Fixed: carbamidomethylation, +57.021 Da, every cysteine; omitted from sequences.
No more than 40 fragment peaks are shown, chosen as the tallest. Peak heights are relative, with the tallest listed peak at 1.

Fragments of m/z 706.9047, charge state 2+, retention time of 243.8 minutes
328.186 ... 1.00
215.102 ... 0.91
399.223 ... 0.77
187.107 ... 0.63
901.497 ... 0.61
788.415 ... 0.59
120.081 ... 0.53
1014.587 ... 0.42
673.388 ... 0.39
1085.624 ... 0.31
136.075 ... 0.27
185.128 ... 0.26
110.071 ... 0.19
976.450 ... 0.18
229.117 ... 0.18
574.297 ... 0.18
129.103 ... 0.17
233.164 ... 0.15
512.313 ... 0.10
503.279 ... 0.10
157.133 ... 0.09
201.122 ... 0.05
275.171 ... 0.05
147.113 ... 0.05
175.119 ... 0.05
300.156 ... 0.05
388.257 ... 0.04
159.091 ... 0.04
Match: DVLALLDGLDIQK
Reliability: 0.99
Mods: none
Mass error: +1.8 ppm
Explained intensity: 80%
Bonds covered: 10 of 12
From protein: 3-oxoadipate enol-lactonase 2 (pcaD, Q88N36)
Protein positions: 76-88
Species: Pseudomonas putida
Measured neutral mass: 1411.795 Da
Assigned peaks:
328.186 ... 1.00 [b3]
215.102 ... 0.91 [b2]
399.223 ... 0.77 [b4]
187.107 ... 0.63 [a2]
901.497 ... 0.61 [y8]
788.415 ... 0.59 [y7]
120.081 ... 0.53 [n/a]
1014.587 ... 0.42 [y9]
673.388 ... 0.39 [y6]
1085.624 ... 0.31 [y10]
136.075 ... 0.27 [n/a]
185.128 ... 0.26 [LA internal]
110.071 ... 0.19 [n/a]
976.450 ... 0.18 [n/a]
229.117 ... 0.18 [LD internal]
574.297 ... 0.18 [n/a]
129.103 ... 0.17 [y1-H2O]
233.164 ... 0.15 [n/a]
512.313 ... 0.10 [b5]
503.279 ... 0.10 [y4]
157.133 ... 0.09 [LA-CO internal]
201.122 ... 0.05 [LD-CO internal]
275.171 ... 0.05 [y2]
147.113 ... 0.05 [y1]
175.119 ... 0.05 [n/a]
300.156 ... 0.05 [n/a]
388.257 ... 0.04 [y3]
159.091 ... 0.04 [n/a]

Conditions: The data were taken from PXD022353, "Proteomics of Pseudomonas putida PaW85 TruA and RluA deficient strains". Sample origin: Pseudomonas putida KT2440. The peptides result from digestion with trypsin. For these measurements the instrument was LTQ Orbitrap XL.